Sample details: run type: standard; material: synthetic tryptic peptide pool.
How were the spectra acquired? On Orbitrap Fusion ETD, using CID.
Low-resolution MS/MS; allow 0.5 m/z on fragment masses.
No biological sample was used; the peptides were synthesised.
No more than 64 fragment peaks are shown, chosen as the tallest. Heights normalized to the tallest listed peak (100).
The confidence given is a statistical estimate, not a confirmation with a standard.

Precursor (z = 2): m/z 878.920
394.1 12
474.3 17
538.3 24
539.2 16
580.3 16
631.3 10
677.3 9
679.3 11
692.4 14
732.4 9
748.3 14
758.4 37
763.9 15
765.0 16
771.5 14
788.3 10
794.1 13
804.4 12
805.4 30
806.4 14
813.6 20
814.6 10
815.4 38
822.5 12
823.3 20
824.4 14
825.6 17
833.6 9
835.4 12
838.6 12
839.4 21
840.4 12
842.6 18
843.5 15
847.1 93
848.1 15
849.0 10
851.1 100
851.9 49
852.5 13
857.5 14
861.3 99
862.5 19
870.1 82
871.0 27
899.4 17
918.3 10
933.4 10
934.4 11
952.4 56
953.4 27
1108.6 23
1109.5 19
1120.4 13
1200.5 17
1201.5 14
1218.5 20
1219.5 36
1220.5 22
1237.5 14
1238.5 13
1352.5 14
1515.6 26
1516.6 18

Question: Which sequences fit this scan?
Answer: QYLDEGVLM(+15.99)DDTTLK (high, 98%)

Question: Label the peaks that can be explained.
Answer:
* 631.3 = b5-18
* 692.4 = y6
* 788.3 = b7-17
* 805.4 = b7
* 806.4 = b7+i
* 839.4 = y7
* 840.4 = y7+i
* 870.1 = p-18^2
* 918.3 = b8
* 952.4 = y8
* 953.4 = y8+i
* 1108.6 = y10
* 1109.5 = y10+i
* 1237.5 = y11
* 1238.5 = y11+i
* 1352.5 = y12

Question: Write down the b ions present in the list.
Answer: b7 and b8.

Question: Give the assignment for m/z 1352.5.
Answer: The ion observed at m/z 1352.5 is y12. It represents the last 12 residues (DEGVLMDDTTLK), charge 1+.

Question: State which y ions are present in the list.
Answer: y6, y7, y8, y10, y11 and y12.